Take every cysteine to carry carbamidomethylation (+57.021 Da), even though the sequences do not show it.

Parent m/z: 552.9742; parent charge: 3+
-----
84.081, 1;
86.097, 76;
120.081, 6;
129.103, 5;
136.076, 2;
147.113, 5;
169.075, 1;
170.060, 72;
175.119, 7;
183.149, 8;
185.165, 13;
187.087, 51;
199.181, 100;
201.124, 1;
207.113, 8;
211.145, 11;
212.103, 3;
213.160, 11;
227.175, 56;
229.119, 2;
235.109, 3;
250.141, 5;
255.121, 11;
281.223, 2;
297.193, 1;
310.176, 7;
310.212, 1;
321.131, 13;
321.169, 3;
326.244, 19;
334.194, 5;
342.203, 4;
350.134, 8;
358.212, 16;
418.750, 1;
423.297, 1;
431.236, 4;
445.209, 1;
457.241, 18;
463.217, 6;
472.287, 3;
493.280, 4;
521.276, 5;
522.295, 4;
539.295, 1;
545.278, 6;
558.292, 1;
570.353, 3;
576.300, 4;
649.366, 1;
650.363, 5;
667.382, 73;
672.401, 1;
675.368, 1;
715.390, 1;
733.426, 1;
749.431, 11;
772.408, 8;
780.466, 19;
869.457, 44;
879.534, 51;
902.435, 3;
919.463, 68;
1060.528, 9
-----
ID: SFDLIVLPGGLNGAQR
ID confidence: very strong, 99%
Monoisotopic mass: 1655.8995 Da; Matched intensity: 24%; Bond coverage: 11 of 15; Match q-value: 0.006; Neutral mass: 1655.901 Da; Residues whose order the peaks leave open: S1-F2, G10-L11, G13-Q15
Peaks accounted for:
  86.097 immonium L/I
  120.081 immonium F
  175.119 y1
  207.113 a2
  212.103 internal-PGG
  235.109 b2
  310.212 internal-VLP
  321.169 y6-NH3^2+
  326.244 internal-LIV
  342.203 internal-DLI
  350.134 b3
  423.297 internal-IVLP
  431.236 y4
  445.209 b4-H2O
  463.217 b4
  545.278 y5
  558.292 b5-H2O
  576.300 b5
  675.368 b6
  715.390 y7
  772.408 y8
  869.457 y9

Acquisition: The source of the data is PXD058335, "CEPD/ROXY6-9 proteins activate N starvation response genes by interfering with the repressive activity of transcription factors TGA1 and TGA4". The sample was taken from Arabidopsis thaliana. Sample details: strain: Col-0; material: root; treatment: biotin 150 µM, 1 h; extract: streptavidin pull-down of biotinylated proteins. Proteolysis: trypsin. The data come from Q Exactive HF. Note that fragments of known charge are reported as if singly charged.